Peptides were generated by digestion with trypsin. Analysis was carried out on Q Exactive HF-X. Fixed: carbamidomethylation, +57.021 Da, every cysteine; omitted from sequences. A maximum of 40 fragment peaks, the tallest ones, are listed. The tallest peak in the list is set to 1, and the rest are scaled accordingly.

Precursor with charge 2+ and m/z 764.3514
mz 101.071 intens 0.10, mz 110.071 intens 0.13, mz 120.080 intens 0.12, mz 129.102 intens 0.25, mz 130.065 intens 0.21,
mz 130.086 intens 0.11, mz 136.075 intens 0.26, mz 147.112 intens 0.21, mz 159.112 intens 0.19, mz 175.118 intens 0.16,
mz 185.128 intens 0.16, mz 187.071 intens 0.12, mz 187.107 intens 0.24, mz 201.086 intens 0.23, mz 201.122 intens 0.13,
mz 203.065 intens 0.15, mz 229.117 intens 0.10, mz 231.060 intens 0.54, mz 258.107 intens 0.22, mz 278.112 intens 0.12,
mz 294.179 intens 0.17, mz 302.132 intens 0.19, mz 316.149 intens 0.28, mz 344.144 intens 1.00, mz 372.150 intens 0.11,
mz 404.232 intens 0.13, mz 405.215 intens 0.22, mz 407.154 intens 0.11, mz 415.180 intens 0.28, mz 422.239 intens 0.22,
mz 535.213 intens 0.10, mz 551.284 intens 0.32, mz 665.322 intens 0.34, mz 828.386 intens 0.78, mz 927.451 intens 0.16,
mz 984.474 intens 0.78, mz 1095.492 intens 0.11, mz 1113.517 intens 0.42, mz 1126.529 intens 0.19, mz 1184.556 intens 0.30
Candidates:
1) DDLAEGVYNEQFK | confident, 99%
Mods: none | Formula: C67H98N16O25 | Calculated monoisotopic mass: 1526.6889 Da | Precursor error: -0.4 ppm | Explained intensity: 84% | Cleavages seen: 11 of 12 | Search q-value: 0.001 | Order taken from the database: none
Ion assignments:
* 101.071 = immonium Q
* 120.080 = immonium F
* 129.102 = y1-H2O
* 130.086 = y1-NH3
* 136.075 = immonium Y
* 147.112 = y1
* 185.128 = internal LA
* 187.071 = internal EG
* 201.086 = internal AE
* 201.122 = internal DL-CO
* 203.065 = a2
* 229.117 = internal DL
* 231.060 = b2
* 258.107 = internal EQ
* 278.112 = internal YN
* 294.179 = y2
* 316.149 = a3
* 344.144 = b3
* 372.150 = internal NEQ
* 405.215 = y3-NH3
* 407.154 = internal YNE
* 415.180 = b4
* 422.239 = y3
* 535.213 = internal YNEQ
* 551.284 = y4
* 665.322 = y5
* 828.386 = y6
* 927.451 = y7
* 984.474 = y8
* 1113.517 = y9
* 1184.556 = y10